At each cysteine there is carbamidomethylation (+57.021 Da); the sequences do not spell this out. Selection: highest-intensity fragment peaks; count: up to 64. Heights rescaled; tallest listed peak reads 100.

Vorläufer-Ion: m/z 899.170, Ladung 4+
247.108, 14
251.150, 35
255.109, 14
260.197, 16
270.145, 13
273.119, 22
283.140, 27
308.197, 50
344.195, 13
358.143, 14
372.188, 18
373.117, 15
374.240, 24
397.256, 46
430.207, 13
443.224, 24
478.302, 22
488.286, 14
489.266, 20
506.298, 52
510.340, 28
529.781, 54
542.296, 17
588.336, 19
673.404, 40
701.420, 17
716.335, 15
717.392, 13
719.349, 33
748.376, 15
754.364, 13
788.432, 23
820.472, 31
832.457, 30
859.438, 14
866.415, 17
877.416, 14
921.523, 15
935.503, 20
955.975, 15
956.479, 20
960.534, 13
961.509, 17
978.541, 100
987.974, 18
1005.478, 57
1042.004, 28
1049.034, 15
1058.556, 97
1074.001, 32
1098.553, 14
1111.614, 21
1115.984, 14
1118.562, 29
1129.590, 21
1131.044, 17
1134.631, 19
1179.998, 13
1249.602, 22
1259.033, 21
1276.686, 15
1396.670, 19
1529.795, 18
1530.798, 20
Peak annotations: y2+ at 260.197 | y3+ at 397.256 | y4+ at 510.340 | y5+ at 673.404 | y6+ at 820.472 | y7+ at 921.523 | y8+ at 978.541 | y10+ at 1134.631 | b4+ at 506.298 | b6+ at 717.392 | b7+ at 788.432 | b8+ at 935.503 | b19++ at 1179.998 | b21++ at 1259.033 | y8-H2O+ at 960.534 | y8-NH3+ at 961.509 | b4-H2O+ at 488.286 | b4-NH3+ at 489.266 | a4+ at 478.302 | int. PNA at 283.140 | int. PNAF at 430.207
First choice: KYTIPNAFVM[Oxidation]EYEEHMDDETGVGTFYLHIK
Posterior probability: 65%
Other possibilities: KYTIPNAFVMEYEEHM[Oxidation]DDETGVGTFYLHIK [35%]
The doubt is over which residue is modified.
Organism: Roseburia intestinalis | Neutral mass: 3592.651 Da

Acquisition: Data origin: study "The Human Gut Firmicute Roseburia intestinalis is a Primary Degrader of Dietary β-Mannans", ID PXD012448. This sample is of Roseburia intestinalis L1-82 origin. The study asks how the gut Firmicute Roseburia intestinalis degrades dietary β-mannans. Cultures grown on YCFA with glucose or acetylated galactoglucomannan (AcGGM) as sole carbon source were compared by label-free proteomics of gel-fractionated proteins. Sample details: strain: L1-82; genome: PRJNA30005; medium: YCFA with 0.5% glucose; time: mid-exponential phase. Protein cleavage by trypsin. Peptides were fragmented with HCD and the spectra were recorded on Q Exactive.